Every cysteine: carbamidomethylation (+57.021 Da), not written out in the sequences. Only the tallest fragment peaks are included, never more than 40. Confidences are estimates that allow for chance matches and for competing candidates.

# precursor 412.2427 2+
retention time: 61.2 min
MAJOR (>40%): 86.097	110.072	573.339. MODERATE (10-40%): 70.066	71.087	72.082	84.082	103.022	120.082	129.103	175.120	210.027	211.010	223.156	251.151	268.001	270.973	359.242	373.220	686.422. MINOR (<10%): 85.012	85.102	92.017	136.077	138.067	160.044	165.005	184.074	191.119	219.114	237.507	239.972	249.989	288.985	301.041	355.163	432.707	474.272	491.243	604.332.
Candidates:
- HLVDIAR (0.99)
Modified residues: none | Calculated monoisotopic mass: 822.4712 Da | Intensity explained: 52% | Measured neutral mass: 822.471 Da | Order taken from the database: I5-A6
Peak identities: 72.082 [Imm-V]; 86.097 [Imm-L/I]; 110.072 [Imm-H]; 175.120 [y1]; 223.156 [a2]; 251.151 [b2]; 359.242 [y3]; 474.272 [y4]; 573.339 [y5]; 686.422 [y6]

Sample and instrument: Enzyme used for proteolysis: trypsin. For these measurements the instrument was Q Exactive.